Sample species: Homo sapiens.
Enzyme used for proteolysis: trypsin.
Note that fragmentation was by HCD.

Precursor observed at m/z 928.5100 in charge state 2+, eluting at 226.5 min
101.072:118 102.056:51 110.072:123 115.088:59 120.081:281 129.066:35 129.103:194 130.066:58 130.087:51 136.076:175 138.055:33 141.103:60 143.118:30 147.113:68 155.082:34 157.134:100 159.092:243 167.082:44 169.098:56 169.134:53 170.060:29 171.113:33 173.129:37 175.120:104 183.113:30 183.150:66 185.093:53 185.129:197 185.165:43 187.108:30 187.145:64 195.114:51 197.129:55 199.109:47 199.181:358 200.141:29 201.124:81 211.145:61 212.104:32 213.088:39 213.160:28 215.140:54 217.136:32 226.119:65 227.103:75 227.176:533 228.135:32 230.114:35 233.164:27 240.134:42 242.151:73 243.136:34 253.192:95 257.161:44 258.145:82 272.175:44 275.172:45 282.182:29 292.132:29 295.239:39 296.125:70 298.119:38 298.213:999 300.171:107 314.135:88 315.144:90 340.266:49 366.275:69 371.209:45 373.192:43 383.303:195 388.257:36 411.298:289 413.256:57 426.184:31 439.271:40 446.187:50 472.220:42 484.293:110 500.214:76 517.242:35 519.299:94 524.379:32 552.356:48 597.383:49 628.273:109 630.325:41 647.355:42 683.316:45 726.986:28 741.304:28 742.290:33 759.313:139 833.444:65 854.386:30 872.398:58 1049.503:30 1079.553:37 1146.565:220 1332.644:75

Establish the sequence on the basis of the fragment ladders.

Precursor (2+) at m/z 928.5100: neutral mass 1855.005 Da.

The y series goes from the C-terminus, and its starting value is water plus a proton (19.018):
y1 147.113: +128.095 = K
y2 275.172: +128.059 = Q
y3 388.257: +113.085 = L/I
y4 519.299: +131.042 = M
y5 647.355: +128.056 = Q
y 1049.503: +402.148 = residues not identified by this step
y 1146.565: +97.062 = P
y 1332.644: +186.079 = W
MH+ minus the last y ion: 523.37 = residues not identified by this step

b ladder from the N-terminus, baseline proton = 1.007:
b2 227.176: +226.169 = a mass that would fit L/I + L/I
b3 298.213: +71.037 = A
b4 411.298: +113.085 = L/I
b5 524.379: +113.081 = L/I

That gives [gap 226.169]ALLWP[gap 402.148]QMLQK; these steps do not settle the rest. L is written for L/I.

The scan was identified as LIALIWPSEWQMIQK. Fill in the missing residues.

LI weighs 226.168, for the gap of 226.169.
SEW weighs 402.154, for the gap of 402.148.
Calculated mass 1855.007 Da; observed 1855.005 Da.

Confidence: 0.99
Fragment assignments: immonium Q 101.072, immonium E 102.056, y1-H2O 129.103, y1-NH3 130.087, y1 147.113, immonium W 159.092, a2 199.181, b2 227.176, y2-H2O 257.161, y2-NH3 258.145, y2 275.172, internal PSE-H2O 296.125, b3 298.213, internal PSE 314.135, internal QMI 373.192, a4 383.303, y3 388.257, b4 411.298, internal LIW 413.256, internal WQM 446.187, internal ALIW 484.293, internal WPSE 500.214, y4 519.299, b5 524.379, internal PSEWQ 628.273, y5-NH3 630.325, y5 647.355, internal PSEWQM 759.313, y8 1049.503, y9 1146.565, y10 1332.644